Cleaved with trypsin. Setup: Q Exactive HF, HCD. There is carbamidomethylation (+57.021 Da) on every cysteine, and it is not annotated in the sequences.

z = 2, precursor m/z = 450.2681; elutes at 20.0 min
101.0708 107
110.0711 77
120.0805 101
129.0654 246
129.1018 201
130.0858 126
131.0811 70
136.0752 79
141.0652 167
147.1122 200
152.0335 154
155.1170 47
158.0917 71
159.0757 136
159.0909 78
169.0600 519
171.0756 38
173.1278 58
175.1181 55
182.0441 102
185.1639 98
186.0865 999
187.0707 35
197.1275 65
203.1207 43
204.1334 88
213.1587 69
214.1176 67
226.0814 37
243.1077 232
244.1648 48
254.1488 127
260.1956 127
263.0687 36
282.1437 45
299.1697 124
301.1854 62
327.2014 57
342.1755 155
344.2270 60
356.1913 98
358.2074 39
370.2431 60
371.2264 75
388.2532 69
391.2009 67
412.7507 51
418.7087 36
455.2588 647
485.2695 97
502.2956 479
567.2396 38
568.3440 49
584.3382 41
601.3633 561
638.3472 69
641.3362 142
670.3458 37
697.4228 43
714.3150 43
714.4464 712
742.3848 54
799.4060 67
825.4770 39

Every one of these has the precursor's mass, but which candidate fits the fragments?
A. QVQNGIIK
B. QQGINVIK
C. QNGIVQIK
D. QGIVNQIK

Chosen: D (QGIVNQIK).

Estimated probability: 85%
Alternatives: GQIVNQIK - 15%
Labelled peaks (best match): 186.0865 is b2+, 714.4464 is y6+, 455.2588 is int(IVNQ), 601.3633 is y5+, 169.0600 is b2-NH3+, 502.2956 is y4+, 243.1077 is int(NQ), 129.1018 is y1-H2O+, 147.1122 is y1+, 342.1755 is int(VNQ), 260.1956 is y2+, 130.0858 is y1-NH3+, 299.1697 is b3+, 101.0708 is a1+, 356.1913 is int(NQI), 185.1639 is int(IV-CO), 485.2695 is y4-NH3+, 371.2264 is y3-NH3+, 158.0917 is a2+, 213.1587 is int(IV), 388.2532 is y3+, 214.1176 is int(VN), 301.1854 is y5++, 370.2431 is y3-H2O+, 327.2014 is int(IVN), 282.1437 is b3-NH3+, 697.4228 is y6-NH3+, 584.3382 is y5-NH3+